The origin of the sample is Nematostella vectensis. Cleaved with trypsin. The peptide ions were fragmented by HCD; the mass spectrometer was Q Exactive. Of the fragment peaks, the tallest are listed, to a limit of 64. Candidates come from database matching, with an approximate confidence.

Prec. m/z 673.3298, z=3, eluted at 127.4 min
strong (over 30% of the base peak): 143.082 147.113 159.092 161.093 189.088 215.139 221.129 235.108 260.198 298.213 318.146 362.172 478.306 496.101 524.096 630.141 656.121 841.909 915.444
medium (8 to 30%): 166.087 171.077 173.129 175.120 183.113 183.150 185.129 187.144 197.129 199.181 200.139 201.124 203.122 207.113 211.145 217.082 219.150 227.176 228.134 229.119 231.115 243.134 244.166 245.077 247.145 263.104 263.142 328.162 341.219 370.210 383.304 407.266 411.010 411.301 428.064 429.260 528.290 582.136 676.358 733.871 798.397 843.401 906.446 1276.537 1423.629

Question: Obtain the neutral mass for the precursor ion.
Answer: Mass (neutral) 2016.968 Da, computed as (m/z − 1.00728) × 3.

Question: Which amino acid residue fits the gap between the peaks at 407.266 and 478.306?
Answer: Gap: 71.040 | Match: alanine (A) | Residue mass: 71.037

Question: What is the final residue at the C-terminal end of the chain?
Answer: K = lysine.

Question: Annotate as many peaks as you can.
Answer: 147.113 -> y1 | 161.093 -> a2 | 171.077 -> b2-H2O | 189.088 -> b2 | 260.198 -> y2 | 318.146 -> b3-H2O | 407.266 -> y3 | 478.306 -> y4 | 676.358 -> y11^2 | 733.871 -> y12^2 | 798.397 -> y13^2 | 841.909 -> y14^2 | 906.446 -> y15-H2O^2 | 915.444 -> y15^2

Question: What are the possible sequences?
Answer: STFSEDC[Carbamidomethyl]IRDLTDAFLK (prob. 99%)